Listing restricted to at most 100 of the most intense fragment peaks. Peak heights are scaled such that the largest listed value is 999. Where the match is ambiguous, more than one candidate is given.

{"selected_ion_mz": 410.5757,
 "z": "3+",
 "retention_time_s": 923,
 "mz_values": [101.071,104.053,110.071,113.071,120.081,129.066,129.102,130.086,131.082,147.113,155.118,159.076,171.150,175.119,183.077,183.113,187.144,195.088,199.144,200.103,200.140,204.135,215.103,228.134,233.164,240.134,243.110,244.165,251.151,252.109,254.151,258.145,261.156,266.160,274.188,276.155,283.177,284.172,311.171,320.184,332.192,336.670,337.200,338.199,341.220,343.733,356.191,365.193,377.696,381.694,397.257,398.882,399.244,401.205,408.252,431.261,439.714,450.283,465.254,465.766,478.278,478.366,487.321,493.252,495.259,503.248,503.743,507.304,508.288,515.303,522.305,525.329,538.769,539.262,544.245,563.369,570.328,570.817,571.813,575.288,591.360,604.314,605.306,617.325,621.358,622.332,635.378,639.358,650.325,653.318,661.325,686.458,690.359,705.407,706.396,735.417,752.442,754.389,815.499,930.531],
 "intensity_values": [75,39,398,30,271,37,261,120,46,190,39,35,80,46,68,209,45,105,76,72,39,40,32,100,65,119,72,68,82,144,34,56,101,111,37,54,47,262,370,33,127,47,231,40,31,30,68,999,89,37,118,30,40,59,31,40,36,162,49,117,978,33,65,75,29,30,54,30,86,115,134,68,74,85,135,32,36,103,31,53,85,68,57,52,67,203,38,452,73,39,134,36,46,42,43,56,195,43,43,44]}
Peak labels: b4+ = 365.193; b5+ = 478.278; y5+ = 639.358; immonium H = 110.071; y2+ = 284.172; y1-H2O+ = 129.102; a4+ = 337.200; y5-NH3+ = 622.332; y6+ = 752.442; y1+ = 147.113; a5+ = 450.283; b3+ = 252.109; y1-NH3+ = 130.086; y3+ = 397.257; y2-H2O+ = 266.160; b2+ = 195.088; internal-IN = 228.134; y4-NH3+ = 508.288; b6+ = 591.360; internal-LH = 251.151; internal-NQLH = 493.252; immonium Q = 101.071; internal-NQ = 243.110; internal-INQ = 356.191; y6-NH3+ = 735.417; b7+ = 705.407; internal-IN-CO = 200.140; y5++ = 320.184; a6+ = 563.369; internal-IIN = 341.220; y4-H2O+ = 507.304
Candidates, best first:
1. HGGIIINQLHK, probability 0.99
PTMs: none; Formula: C55H92N18O14; Error: +1.0 ppm; Bonds covered: 9 of 10; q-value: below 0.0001; Protein: Valine--tRNA ligase (valS, B2UMS7); Position in protein: 124-134; Neutral mass: 1228.705 Da; Residues whose order the peaks leave open: H1-G2

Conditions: Source organism: Akkermansia muciniphila ATCC BAA-835. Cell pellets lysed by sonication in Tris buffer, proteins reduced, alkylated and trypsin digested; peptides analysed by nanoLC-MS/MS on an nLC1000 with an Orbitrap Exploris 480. Sample conditions: strain: MucT (ATCC BAA-835); material: cells; medium: basal medium; treatment: vehicle control; time: 21 h. For digestion, trypsin was used. Data were collected with HCD fragmentation on Orbitrap Exploris 480.